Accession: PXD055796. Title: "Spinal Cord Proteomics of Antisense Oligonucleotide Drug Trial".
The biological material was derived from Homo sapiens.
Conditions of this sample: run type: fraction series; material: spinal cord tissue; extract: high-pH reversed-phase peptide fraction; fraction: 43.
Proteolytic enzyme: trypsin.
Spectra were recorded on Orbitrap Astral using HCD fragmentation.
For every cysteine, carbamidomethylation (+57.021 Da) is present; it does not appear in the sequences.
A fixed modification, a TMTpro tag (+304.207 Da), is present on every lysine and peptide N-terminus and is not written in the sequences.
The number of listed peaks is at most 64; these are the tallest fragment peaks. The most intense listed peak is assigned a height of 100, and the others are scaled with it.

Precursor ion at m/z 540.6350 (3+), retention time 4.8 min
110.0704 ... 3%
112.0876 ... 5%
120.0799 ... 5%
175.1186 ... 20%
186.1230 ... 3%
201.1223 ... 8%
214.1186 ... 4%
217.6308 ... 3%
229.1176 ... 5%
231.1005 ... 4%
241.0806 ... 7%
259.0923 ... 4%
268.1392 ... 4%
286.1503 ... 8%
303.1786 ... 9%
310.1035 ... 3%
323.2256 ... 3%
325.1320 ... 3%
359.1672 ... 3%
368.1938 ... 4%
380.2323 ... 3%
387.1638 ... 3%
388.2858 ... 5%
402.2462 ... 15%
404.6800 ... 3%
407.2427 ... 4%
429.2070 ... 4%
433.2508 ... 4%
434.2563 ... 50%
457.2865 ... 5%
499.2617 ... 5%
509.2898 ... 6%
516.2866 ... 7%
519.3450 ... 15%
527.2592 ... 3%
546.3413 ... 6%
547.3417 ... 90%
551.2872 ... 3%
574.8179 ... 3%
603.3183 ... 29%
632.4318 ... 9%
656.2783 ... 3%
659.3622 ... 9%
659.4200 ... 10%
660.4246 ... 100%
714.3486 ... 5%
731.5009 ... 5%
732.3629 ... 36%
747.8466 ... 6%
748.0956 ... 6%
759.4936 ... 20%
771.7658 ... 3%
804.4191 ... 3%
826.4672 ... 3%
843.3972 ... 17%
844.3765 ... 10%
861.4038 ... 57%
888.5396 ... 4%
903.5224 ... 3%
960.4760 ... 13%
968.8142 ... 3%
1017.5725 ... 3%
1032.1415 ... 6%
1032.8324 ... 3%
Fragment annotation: [(175.1186, "y1"), (303.1786, "y2"), (402.2462, "y3"), (516.2866, "y4"), (603.3183, "y5"), (732.3629, "y6"), (861.4038, "y7"), (960.4760, "y8"), (434.2563, "b1"), (547.3417, "b2"), (660.4246, "b3"), (759.4936, "b4"), (888.5396, "b5"), (1017.5725, "b6"), (286.1503, "y2-NH3"), (499.2617, "y4-NH3"), (714.3486, "y6-H2O"), (843.3972, "y7-H2O"), (844.3765, "y7-NH3"), (519.3450, "a2"), (632.4318, "a3"), (731.5009, "a4"), (186.1230, "int NV-CO"), (201.1223, "int VE-CO"), (214.1186, "int NV"), (229.1176, "int VE"), (241.0806, "int EE-H2O"), (259.0923, "int EE"), (429.2070, "int SNVQ"), (112.0876, "Imm-R-NH3")]
Sequence: EILVEESNVQR
Certainty: almost certain
Modified residues: only the fixed ones | Molecular formula: C63[13C]7H119N17[15N]2O24 | Calculated mass: 1618.8851 Da | Intensity explained: 80% | Bond coverage: 10 of 10 | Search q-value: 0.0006 | Source protein: Serine/threonine-protein phosphatase 4 catalytic subunit (PPP4C, P60510) | Residues: 34-44 | Order not shown by the fragments: none